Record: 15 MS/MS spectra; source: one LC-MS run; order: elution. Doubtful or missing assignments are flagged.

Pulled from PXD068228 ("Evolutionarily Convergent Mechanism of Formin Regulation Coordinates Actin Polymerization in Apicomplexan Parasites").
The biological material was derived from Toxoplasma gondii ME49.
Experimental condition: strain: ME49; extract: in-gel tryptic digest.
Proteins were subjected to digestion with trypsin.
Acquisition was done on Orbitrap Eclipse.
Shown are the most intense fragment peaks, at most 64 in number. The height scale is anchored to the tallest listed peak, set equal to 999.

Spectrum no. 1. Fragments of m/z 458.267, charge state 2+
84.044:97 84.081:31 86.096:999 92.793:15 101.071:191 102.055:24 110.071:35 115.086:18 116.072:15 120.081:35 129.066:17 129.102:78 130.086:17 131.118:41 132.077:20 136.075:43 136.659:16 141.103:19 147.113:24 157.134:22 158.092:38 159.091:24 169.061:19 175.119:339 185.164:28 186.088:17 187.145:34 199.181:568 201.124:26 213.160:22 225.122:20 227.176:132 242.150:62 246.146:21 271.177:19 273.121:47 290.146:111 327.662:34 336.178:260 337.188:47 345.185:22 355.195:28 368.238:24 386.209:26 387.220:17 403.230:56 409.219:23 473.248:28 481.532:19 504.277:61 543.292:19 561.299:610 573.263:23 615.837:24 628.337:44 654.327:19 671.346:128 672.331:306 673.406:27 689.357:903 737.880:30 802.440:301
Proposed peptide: ILQGTIDR
Conf.: 0.99
Could also be: none
Assignments:
84.044	imm Q-17
86.096	imm L/I
101.071	imm Q
158.092	y(1)-17
175.119	y(1)
186.088	int QG
199.181	a(2)
227.176	b(2)
242.150	int LQ
273.121	y(2)-17
290.146	y(2)
336.178	y(6)-18^2
345.185	y(6)^2
403.230	y(3)
504.277	y(4)
543.292	y(5)-18
561.299	y(5)
671.346	y(6)-18
672.331	y(6)-17
689.357	y(6)
802.440	y(7)

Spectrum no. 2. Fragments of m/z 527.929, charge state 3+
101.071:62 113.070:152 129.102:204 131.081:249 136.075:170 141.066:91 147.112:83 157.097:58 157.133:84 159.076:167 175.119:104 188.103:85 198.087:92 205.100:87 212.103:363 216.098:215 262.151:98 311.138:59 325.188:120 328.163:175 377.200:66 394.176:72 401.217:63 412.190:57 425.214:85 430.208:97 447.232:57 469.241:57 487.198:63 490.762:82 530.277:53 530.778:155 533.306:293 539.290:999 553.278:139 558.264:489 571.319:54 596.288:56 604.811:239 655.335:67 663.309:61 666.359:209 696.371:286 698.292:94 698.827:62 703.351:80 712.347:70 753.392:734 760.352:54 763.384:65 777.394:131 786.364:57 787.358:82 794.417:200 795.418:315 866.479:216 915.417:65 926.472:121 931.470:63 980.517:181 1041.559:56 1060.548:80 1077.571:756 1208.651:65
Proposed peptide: GTNTMPNIGYGSNKK
Conf.: 0.99
Could also be: none
Assignments:
129.102	y(1)-18
131.081	a(2)
136.075	imm Y
141.066	b(2)-18
147.112	y(1)
159.076	b(2)
188.103	int TN-28
198.087	int TN-18
212.103	int PN
216.098	int TN
325.188	int PNI
377.200	y(7)^2
487.198	b(5)-18
490.762	y(9)^2
530.778	y(10)-17^2
533.306	y(5)
539.290	y(10)^2
604.811	y(11)^2
655.335	y(12)^2
696.371	y(6)
698.292	b(7)-18
703.351	y(13)-18^2
712.347	y(13)^2
753.392	y(7)
866.479	y(8)
980.517	y(9)
1060.548	y(10)-17
1077.571	y(10)
Likely interfering peptide: SRGEQPMQLQYSR, charge 3, m/z 527.26; its peaks: y(1) 175.119, y(2) 262.151, y(3) 425.214, b(4) 430.208, y(4) 553.278, b(5) 558.264, y(5) 666.359, b(7) 786.364, y(6) 794.417

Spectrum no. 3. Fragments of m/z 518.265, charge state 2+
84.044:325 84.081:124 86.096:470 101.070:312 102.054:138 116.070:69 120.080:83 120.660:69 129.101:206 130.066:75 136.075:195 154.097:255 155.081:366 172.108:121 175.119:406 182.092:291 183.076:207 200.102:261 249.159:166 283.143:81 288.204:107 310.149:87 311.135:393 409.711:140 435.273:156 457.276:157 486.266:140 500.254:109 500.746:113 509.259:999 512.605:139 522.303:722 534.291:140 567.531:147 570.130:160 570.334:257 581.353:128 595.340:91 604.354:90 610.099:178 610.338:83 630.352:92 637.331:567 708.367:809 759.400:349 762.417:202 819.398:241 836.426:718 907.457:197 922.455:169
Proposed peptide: QAQADSFIR
Conf.: 0.99
Could also be: none
Assignments:
84.044	imm Q-17
86.096	imm L/I
101.070	a(1)
120.080	imm F
172.108	a(2)
175.119	y(1)
182.092	b(2)-18
183.076	b(2)-17
200.102	b(2)
288.204	y(2)
310.149	b(3)-18
311.135	b(3)-17
409.711	y(7)-18^2
435.273	y(3)
509.259	precursor-18^2
522.303	y(4)
637.331	y(5)
708.367	y(6)
819.398	y(7)-17
836.426	y(7)
907.457	y(8)

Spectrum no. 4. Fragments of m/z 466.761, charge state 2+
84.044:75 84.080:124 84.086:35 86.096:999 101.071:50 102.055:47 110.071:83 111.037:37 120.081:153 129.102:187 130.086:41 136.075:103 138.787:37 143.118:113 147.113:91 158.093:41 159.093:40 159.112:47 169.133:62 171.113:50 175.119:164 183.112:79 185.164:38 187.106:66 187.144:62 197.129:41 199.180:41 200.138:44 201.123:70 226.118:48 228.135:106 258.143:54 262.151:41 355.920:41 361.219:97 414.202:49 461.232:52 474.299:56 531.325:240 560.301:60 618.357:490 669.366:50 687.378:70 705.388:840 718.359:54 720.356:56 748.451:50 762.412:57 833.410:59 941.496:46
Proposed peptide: GGLSSGLVSR
Conf.: 0.99
Could also be: none
Assignments:
86.096	imm L/I
143.118	int GL-28
158.093	y(1)-17
159.112	int VS-28
171.113	int GL
175.119	y(1)
183.112	int LS-18
187.106	int VS
200.138	a(3)
201.123	int LS
228.135	b(3)
258.143	int GLS
262.151	y(2)
361.219	y(3)
474.299	y(4)
531.325	y(5)
618.357	y(6)
687.378	y(7)-18
705.388	y(7)

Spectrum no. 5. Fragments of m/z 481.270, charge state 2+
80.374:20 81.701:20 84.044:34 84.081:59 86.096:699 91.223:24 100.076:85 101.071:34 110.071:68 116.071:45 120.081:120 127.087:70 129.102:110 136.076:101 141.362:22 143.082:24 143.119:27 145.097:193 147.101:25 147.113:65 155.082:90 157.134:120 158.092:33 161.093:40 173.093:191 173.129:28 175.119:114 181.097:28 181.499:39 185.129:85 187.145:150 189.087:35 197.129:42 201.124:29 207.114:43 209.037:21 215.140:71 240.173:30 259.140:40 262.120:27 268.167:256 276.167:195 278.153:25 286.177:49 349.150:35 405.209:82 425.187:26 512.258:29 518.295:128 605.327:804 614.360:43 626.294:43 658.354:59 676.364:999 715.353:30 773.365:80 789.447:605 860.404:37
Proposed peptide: ATLASLETR
Conf.: 0.99
Could also be: none
Assignments:
84.044	imm E-18
86.096	imm L/I
145.097	a(2)
155.082	b(2)-18
157.134	int LA-28
158.092	y(1)-17
173.093	b(2)
173.129	int SL-28
175.119	y(1)
185.129	int LA
187.145	int TL-28
197.129	int TL-18
201.124	int SL
215.140	int TL
259.140	y(2)-17
268.167	b(3)-18
276.167	y(2)
286.177	b(3)
405.209	y(3)
518.295	y(4)
605.327	y(5)
658.354	y(6)-18
676.364	y(6)
789.447	y(7)

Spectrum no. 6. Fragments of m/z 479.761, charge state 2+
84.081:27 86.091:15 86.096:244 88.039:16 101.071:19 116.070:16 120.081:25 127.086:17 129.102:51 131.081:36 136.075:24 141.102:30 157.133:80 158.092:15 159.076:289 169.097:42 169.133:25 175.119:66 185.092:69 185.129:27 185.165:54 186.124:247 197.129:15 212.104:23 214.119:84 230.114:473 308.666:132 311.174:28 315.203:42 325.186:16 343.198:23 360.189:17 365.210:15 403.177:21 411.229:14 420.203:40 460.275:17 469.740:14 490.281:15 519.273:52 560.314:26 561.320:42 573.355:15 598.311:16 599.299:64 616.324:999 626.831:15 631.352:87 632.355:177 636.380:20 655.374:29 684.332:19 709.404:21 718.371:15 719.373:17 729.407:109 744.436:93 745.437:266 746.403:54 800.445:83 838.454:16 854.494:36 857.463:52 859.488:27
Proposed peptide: TGALPVNMR
Conf.: 0.99
Could also be: none
Assignments:
86.096	imm L/I
131.081	a(2)
157.133	int AL-28
158.092	y(1)-17
159.076	b(2)
169.133	int PV-28
175.119	y(1)
185.129	int AL
186.124	int VN-28
197.129	int PV
212.104	b(3)-18
214.119	int VN
230.114	b(3)
308.666	y(5)^2
311.174	int PVN
315.203	a(4)
325.186	b(4)-18
343.198	b(4)
365.210	y(6)^2
403.177	y(3)-17
420.203	y(3)
519.273	y(4)
599.299	y(5)-17
616.324	y(5)
729.407	y(6)
800.445	y(7)
857.463	y(8)

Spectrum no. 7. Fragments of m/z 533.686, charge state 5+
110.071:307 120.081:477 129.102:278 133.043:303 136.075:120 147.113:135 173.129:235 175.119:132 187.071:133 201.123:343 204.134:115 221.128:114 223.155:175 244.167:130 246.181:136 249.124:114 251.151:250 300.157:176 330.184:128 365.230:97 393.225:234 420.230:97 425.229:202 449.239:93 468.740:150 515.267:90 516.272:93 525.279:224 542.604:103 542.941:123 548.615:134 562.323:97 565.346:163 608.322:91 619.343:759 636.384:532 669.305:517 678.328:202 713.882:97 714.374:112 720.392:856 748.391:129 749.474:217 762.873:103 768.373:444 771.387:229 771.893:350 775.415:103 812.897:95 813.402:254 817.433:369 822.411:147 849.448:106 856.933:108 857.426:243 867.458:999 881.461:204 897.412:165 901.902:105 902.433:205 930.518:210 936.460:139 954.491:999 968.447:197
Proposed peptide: KKTDSSQQQRPAADTC[Carbamidomethyl]IIAALHPK
Conf.: 0.90
Could also be: none
Assignments:
110.071	imm H
129.102	b(2)^2
133.043	imm C(cam)
147.113	y(1)
244.167	y(2)
393.225	int AALH
562.323	y(10)^2
565.346	y(5)
636.384	y(6)
713.882	b(13)^2
749.474	y(7)
762.873	b(14)-17^2
771.387	b(14)^2
771.893	b(14)^2 isotope
812.897	b(15)-18^2
813.402	b(15)-17^2
817.433	y(15)^2
881.461	y(16)^2

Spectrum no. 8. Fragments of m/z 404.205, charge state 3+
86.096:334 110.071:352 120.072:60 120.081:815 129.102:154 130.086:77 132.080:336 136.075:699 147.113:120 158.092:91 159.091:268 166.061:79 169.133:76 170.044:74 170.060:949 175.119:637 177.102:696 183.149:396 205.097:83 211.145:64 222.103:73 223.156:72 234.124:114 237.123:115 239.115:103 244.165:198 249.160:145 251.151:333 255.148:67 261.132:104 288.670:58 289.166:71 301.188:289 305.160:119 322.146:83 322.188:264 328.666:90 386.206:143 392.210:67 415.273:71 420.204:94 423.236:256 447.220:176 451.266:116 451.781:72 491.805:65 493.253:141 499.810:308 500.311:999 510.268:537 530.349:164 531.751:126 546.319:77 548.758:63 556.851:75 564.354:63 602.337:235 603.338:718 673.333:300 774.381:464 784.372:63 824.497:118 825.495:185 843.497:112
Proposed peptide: WLHTYSTFR
Conf.: 0.99
Could also be: none
Assignments:
86.096	imm L/I
110.071	imm H
120.081	imm F
136.075	imm Y
158.092	y(1)-17
159.091	imm W
175.119	y(1)
305.160	y(2)-17
322.188	y(2)
423.236	y(3)
447.220	y(7)-18^2
510.268	y(4)
673.333	y(5)
774.381	y(6)

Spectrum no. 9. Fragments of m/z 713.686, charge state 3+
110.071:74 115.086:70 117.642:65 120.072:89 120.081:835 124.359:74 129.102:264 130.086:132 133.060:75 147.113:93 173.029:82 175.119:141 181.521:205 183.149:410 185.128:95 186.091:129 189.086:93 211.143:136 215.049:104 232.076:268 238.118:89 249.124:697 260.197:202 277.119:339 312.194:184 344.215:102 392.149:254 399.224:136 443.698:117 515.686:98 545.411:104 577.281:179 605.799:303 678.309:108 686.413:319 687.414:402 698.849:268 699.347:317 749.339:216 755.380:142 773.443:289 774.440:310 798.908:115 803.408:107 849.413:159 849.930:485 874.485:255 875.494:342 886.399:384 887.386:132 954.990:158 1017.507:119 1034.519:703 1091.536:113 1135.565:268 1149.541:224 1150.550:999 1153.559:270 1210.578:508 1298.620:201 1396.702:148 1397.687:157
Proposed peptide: AC[Carbamidomethyl]PITSLSVGPAVHAQSC[Carbamidomethyl]QR
Conf.: 0.99
Could also be: none
Assignments:
110.071	imm H
175.119	y(1)
232.076	b(2)
312.194	int PIT
399.224	int PITS
443.698	y(7)^2
577.281	y(10)^2
605.799	y(11)^2
678.309	y(5)
698.849	y(13)^2
699.347	y(13)^2 isotope
749.339	y(6)
755.380	y(14)^2
798.908	y(15)^2
849.413	y(16)^2
886.399	y(7)
1034.519	y(19)^2
1135.565	y(10)-18
1153.559	y(10)
1210.578	y(11)
1396.702	y(13)

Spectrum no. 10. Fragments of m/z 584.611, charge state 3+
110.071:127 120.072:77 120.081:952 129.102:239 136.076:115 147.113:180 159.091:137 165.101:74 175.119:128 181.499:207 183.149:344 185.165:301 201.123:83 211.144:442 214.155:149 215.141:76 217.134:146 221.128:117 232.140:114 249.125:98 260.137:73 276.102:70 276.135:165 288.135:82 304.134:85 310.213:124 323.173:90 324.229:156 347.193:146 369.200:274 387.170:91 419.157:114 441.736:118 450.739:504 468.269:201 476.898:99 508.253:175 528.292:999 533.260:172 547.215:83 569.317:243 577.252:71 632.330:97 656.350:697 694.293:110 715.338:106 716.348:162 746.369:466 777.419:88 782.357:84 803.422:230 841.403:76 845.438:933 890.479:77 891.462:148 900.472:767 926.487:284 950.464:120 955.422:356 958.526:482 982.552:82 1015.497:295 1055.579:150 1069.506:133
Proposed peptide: GTFQM[Oxidation]GVDPFSTVHGR
Conf.: 0.99
Could also be: none
Assignments:
110.071	imm H
120.081	imm F
175.119	y(1)
232.140	y(2)
288.135	b(3)-18
304.134	int M[Oxidation]GV
369.200	y(3)
419.157	int M[Oxidation]GVD
441.736	y(8)-18^2
450.739	y(8)^2
468.269	y(4)
508.253	y(9)^2
569.317	y(5)
656.350	y(6)
715.338	y(13)-17^2
803.422	y(7)
900.472	y(8)
1015.497	y(9)

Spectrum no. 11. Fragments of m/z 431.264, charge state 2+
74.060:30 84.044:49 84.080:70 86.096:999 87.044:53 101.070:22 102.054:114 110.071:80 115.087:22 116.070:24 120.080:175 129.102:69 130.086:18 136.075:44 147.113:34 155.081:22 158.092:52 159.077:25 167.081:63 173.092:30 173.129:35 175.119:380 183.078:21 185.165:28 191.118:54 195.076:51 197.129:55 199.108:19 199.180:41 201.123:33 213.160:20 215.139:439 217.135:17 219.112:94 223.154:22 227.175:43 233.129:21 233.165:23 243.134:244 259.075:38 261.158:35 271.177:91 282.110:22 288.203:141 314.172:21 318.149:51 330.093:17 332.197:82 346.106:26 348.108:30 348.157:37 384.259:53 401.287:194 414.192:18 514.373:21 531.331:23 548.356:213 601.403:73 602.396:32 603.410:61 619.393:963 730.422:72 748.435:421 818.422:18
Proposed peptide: LEAFLIR
Conf.: 0.99
Could also be: none
Assignments:
84.044	imm E-18
86.096	imm L/I
102.054	imm E
120.080	imm F
158.092	y(1)-17
175.119	y(1)
191.118	int AF-28
199.180	int LI-28
215.139	a(2)
219.112	int AF
227.175	int LI
233.165	int FL-28
243.134	b(2)
261.158	int FL
271.177	y(2)-17
288.203	y(2)
314.172	b(3)
332.197	int AFL
348.157	int EAF
384.259	y(3)-17
401.287	y(3)
531.331	y(4)-17
548.356	y(4)
619.393	y(5)
730.422	y(6)-18
748.435	y(6)

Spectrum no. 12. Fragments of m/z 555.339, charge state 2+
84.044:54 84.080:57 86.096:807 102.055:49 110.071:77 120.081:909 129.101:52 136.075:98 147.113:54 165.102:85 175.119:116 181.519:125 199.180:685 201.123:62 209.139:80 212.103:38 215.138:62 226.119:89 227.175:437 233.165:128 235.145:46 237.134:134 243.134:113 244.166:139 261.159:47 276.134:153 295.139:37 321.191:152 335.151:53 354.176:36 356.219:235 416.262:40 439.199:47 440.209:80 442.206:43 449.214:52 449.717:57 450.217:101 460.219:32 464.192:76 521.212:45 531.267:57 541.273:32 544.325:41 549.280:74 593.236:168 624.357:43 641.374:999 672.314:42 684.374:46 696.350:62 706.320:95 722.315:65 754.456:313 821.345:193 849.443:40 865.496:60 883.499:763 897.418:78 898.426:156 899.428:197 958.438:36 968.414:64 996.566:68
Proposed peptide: LLELPQQLR
Conf.: 0.99
Could also be: none
Assignments:
84.044	imm E-18
86.096	imm L/I
102.055	imm E
175.119	y(1)
199.180	a(2)
215.138	int LE-28
226.119	int PQ
227.175	b(2)
243.134	int LE
321.191	y(5)^2
354.176	int PQQ
356.219	b(3)
416.262	y(3)
544.325	y(4)
641.374	y(5)
754.456	y(6)
865.496	y(7)-18
883.499	y(7)

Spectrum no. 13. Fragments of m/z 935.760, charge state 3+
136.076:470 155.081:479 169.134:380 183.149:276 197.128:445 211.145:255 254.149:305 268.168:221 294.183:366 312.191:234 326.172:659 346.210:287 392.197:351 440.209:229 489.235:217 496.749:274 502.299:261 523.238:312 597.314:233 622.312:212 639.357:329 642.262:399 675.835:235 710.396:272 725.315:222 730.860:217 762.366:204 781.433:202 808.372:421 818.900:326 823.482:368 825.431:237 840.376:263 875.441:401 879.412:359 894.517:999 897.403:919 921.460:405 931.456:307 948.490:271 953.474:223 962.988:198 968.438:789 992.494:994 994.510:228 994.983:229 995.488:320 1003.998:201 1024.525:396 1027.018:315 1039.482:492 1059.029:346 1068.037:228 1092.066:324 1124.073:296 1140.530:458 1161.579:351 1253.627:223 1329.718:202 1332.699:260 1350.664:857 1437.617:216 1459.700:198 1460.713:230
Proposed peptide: MSPYYPAEETGASAPLTAAGSMVMGGMK
Conf.: 0.90
Could also be: none
Assignments:
136.076	imm Y
294.183	int PLT-18
312.191	int PLT
392.197	y(4)
523.238	y(5)
622.312	y(6)
642.262	b(5)
675.835	y(14)^2
818.900	y(18)^2
840.376	y(8)
897.403	y(9)
968.438	y(10)
1039.482	y(11)
1140.530	y(12)
1253.627	y(13)
1350.664	y(14)
1437.617	b(14)-18

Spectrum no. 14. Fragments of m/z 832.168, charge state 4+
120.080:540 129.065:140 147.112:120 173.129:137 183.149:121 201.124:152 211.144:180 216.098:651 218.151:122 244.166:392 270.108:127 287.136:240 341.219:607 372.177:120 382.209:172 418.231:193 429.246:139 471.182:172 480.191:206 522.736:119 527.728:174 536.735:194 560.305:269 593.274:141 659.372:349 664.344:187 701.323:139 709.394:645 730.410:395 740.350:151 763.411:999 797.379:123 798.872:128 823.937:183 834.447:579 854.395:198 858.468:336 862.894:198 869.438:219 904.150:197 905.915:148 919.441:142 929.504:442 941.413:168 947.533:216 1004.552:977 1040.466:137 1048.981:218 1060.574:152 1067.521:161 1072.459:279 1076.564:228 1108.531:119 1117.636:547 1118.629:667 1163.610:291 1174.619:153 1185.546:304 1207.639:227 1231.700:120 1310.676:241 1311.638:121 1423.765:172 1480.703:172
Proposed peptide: TNASENPEEREPLEQIEEILGLAPSTHPPK
Conf.: 0.90
Could also be: none
Assignments:
147.112	y(1)
216.098	b(2)
244.166	y(2)
270.108	b(3)-17
287.136	b(3)
341.219	y(3)
372.177	int IEE
382.209	y(7)^2
763.411	y(7)
834.447	y(8)
862.894	b(15)^2
919.441	b(16)^2
947.533	y(9)
1004.552	y(10)
1117.636	y(11)
Likely interfering peptide: EGIHC[Carbamidomethyl]NM[Oxidation]TLLFSFAQAVAAAEAK, charge 3, m/z 832.41; its peaks: y(2) 218.151, y(4) 418.231, y(6) 560.305, y(7) 659.372, y(8) 730.410, y(9) 858.468, y(10) 929.504, b(9) 1072.459, y(12) 1163.610, b(10) 1185.546, y(13) 1310.676, y(14) 1423.765

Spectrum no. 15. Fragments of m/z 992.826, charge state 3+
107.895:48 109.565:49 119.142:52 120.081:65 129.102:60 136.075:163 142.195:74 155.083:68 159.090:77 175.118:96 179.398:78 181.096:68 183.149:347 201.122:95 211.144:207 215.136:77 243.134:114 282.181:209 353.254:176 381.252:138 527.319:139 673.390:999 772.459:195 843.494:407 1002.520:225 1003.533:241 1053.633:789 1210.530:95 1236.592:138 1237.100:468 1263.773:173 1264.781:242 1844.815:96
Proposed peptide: SALEETDYGPFMQDEPLPLAVPTLSQK
Conf.: 0.60
Could also be: none
Assignments:
120.081	imm F
129.102	y(1)-18
136.075	imm Y
155.083	int GP
183.149	int PL-28
201.122	int LS
211.144	int PL
243.134	int LE
282.181	int PLA
381.252	int PLAV
527.319	y(10)^2
673.390	y(6)
772.459	y(7)
843.494	y(8)
1053.633	y(10)
1210.530	b(11)
1263.773	y(12)
1264.781	y(12) isotope